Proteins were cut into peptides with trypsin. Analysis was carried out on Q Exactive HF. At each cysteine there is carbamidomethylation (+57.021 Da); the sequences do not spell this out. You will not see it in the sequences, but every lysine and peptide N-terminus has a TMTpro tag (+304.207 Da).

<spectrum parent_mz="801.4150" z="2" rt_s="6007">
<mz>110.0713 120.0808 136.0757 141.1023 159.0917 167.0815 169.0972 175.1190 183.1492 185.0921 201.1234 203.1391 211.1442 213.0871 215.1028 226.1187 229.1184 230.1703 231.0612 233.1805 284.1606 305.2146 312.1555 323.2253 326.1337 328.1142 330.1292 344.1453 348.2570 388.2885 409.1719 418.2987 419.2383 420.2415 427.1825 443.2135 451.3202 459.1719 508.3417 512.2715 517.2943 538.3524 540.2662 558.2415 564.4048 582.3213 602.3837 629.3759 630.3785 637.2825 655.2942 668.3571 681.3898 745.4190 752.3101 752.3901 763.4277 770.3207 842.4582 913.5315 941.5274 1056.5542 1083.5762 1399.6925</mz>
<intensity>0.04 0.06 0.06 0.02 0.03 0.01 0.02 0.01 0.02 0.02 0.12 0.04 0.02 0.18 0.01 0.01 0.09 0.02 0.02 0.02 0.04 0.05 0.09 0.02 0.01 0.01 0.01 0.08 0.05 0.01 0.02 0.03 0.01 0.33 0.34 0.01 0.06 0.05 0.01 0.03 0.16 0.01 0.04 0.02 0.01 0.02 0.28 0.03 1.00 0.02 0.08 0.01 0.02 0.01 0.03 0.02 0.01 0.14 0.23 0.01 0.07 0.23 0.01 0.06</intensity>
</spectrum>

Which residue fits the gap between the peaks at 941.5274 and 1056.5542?
Subtraction gives 115.0268, which matches the residue mass of aspartate (D) (115.0269).

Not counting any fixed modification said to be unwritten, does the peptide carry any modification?
No, there is none to report.

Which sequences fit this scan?
DPIPDVDLDDLA (secure, 99%)

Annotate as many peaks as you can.
203.1391 is y2 | 420.2415 is b1 | 517.2943 is b2 | 630.3785 is b3 | 842.4582 is b5 | 941.5274 is b6 | 1056.5542 is b7 | 1399.6925 is b10 | 602.3837 is a3 | 913.5315 is a6 | 183.1492 is int. PI-CO | 185.0921 is int. PD-CO | 201.1234 is int. DL-CO | 211.1442 is int. PI | 213.0871 is int. PD | 215.1028 is int. DV | 229.1184 is int. DL | 231.0612 is int. DD | 312.1555 is int. PDV | 330.1292 is int. DVD | 344.1453 is int. DLD | 427.1825 is int. PDVD | 443.2135 is int. DVDL | 459.1719 is int. DLDD | 540.2662 is int. PDVDL | 655.2942 is int. PDVDLD | 305.2146 is whole tag

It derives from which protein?
phosphatidate phosphatase (Lpin2, A0A0G2JY62), residues 921 to 932.

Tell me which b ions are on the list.
b1, b2, b3, b5, b6, b7 and b10.

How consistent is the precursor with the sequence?
From the calculated m/z, 801.4151, an error of -0.1 ppm follows.

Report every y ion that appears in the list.
y2.